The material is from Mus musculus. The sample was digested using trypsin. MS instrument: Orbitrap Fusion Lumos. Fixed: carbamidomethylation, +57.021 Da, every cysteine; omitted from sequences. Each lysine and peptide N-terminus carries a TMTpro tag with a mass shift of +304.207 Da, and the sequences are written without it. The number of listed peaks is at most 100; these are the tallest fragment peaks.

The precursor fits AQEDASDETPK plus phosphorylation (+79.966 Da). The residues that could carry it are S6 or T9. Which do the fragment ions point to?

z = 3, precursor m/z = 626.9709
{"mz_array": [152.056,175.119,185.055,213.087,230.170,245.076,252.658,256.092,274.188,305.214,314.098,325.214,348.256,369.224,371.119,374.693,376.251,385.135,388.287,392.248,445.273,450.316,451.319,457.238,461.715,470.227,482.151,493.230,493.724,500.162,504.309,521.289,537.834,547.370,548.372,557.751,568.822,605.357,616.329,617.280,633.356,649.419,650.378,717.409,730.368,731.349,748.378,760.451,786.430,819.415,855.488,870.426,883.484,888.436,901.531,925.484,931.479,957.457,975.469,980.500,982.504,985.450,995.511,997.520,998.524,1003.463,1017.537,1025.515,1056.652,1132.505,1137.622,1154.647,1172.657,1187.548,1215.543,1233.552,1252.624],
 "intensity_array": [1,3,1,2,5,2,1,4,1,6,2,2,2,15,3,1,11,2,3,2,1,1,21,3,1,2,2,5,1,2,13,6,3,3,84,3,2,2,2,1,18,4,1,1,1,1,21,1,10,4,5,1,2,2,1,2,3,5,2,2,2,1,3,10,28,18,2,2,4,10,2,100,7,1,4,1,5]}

The modification sits at S6, so the peptide is AQEDAS[Phospho]DETPK. Localization to S6 is in line with y3^2+ at 325.214 and y3 at 649.419; localization to T9 is not.

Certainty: 0.99
Peaks accounted for:
245.076 int ED
305.214 cleaved tag
325.214 y3^2+
348.256 a1
376.251 b1
451.319 y1
504.309 b2
548.372 y2
557.751 y7-17^2+
605.357 a3
616.329 b3-17
633.356 b3
649.419 y3
730.368 b4-18
731.349 b4-17
748.378 b4
760.451 y4-18
819.415 b5
888.436 b6-98
1003.463 b7-98
1132.505 b8-98
1233.552 b9-98